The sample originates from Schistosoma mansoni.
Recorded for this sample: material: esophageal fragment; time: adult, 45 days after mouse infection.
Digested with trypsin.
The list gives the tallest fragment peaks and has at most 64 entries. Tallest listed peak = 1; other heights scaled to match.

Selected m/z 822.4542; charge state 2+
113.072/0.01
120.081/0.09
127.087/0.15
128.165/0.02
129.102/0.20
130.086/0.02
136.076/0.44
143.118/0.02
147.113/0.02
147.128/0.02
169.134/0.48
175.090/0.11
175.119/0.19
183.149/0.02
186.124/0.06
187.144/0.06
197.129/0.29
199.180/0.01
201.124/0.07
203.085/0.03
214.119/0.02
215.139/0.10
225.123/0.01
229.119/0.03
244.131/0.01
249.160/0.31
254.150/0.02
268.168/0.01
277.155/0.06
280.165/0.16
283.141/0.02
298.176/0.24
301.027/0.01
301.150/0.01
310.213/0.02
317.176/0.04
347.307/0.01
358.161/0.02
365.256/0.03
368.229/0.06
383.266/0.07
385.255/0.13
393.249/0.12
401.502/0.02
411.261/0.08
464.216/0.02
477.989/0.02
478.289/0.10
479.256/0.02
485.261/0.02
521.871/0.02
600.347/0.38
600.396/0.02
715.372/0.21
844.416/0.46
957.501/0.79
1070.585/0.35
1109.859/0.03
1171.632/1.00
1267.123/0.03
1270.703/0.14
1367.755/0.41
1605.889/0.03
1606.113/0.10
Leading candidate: YIPVTILEDSQPIR
Match confidence: 99%
Modifications: none
Formula: C75H122N18O23
Calculated monoisotopic mass: 1642.8930 Da
Precursor mass error: +0.5 ppm
Matched intensity: 80%
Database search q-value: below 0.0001
Protein match: WD repeat-containing protein 47 (A0A3Q0KSQ9)
Organism: Schistosoma mansoni
Residues the ladder does not order: Y1-I2, S10-Q11, P12-I13
What each peak is:
Y immonium: 136.08
int PV-CO: 169.13
y1: 175.12
int TI-CO: 187.14
int PV: 197.13
int VT: 201.12
int TI: 215.14
a2: 249.16
b2: 277.16
int PVT-H2O: 280.17
int PVT: 298.18
int IPV: 310.21
int LED: 358.16
y3-NH3: 368.23
y3: 385.26
int IPVT: 411.26
y8^2: 479.26
y5: 600.35
y6: 715.37
y7: 844.42
y8: 957.50
y9: 1070.59
y10: 1171.63
y11: 1270.70
y12: 1367.76